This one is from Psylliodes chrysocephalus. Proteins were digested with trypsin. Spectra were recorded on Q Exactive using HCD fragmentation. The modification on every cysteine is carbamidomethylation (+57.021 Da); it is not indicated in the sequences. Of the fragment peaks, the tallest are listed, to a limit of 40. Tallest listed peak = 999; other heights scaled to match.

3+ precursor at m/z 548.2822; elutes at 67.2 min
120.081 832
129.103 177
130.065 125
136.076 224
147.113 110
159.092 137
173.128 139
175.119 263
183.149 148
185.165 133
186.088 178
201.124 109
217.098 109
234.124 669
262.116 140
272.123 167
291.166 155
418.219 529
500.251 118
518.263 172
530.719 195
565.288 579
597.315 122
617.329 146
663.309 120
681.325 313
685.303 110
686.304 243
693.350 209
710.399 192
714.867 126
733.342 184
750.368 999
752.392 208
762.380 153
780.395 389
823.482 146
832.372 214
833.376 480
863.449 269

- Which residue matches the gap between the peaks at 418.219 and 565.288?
  Delta = 147.069; match: phenylalanine (F) (residue mass 147.068).

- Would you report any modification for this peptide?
  No modifications to list.

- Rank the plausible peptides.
  YPVGTYVIGQFGWR
Est. probability: 0.99

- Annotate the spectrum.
  - imm F, 120.081
- imm Y, 136.076
- imm W, 159.092
- y(1), 175.119
- int. GQ, 186.088
- y(3), 418.219
- b(5)-18, 500.251
- b(5), 518.263
- y(4), 565.288
- int. PVGTYV, 617.329
- b(6)-18, 663.309
- b(6), 681.325
- y(5), 693.350
- y(6)-17, 733.342
- y(6), 750.368
- b(7)-18, 762.380
- b(7), 780.395
- y(7), 863.449

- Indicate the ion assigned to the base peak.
  The ion at m/z 750.368 is y(6), corresponding to the last 6 residues (GQFGWR), charge 1+.

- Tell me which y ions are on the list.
  y1, y3, y4, y5, y6 and y7.

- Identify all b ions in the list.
  b5, b6 and b7.

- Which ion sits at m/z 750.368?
  The peak at m/z 750.368 is assigned to y(6), which represents the last 6 residues (GQFGWR), charge 1+.